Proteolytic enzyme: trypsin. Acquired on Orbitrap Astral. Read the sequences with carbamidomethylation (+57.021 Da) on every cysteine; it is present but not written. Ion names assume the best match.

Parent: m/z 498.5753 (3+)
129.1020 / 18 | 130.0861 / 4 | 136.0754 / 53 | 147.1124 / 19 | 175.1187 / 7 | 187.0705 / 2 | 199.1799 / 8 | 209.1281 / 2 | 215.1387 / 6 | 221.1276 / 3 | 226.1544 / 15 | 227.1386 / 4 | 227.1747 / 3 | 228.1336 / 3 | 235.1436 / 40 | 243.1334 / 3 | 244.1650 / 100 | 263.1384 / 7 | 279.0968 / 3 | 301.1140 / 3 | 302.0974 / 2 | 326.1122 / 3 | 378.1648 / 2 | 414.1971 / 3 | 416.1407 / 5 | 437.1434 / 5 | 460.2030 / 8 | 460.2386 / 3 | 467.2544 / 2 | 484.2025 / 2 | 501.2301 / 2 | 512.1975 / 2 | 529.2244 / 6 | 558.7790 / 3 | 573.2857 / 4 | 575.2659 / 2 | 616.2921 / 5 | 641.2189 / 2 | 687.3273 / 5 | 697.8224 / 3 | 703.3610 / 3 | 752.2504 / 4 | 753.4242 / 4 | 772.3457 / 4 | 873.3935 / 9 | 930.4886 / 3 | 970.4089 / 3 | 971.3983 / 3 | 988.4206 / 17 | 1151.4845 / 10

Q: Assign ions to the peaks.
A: 129.1020 -> y1-H2O; 130.0861 -> y1-NH3; 136.0754 -> immonium Y; 147.1124 -> y1; 187.0705 -> int(GE); 226.1544 -> y2-H2O; 227.1386 -> y2-NH3; 228.1336 -> int(NL); 235.1436 -> a2; 244.1650 -> y2; 263.1384 -> b2; 279.0968 -> int(YD); 301.1140 -> int(GEN); 302.0974 -> int(DGE); 378.1648 -> b3; 414.1971 -> int(GENL); 416.1407 -> int(DGEN); 460.2030 -> int(KDTD); 460.2386 -> y4; 558.7790 -> y10^2; 575.2659 -> y5; 616.2921 -> y11^2; 697.8224 -> y12^2; 703.3610 -> y6; 930.4886 -> y8

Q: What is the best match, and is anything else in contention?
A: VYDGENLKDTDPK
ID confidence: 99%
Alternative assignments: none in contention

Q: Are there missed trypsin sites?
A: The count is 1, after K8.

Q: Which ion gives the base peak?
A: At m/z 244.1650: y2, corresponding to the last 2 residues (PK), charge 1+.

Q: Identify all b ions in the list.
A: b2 and b3.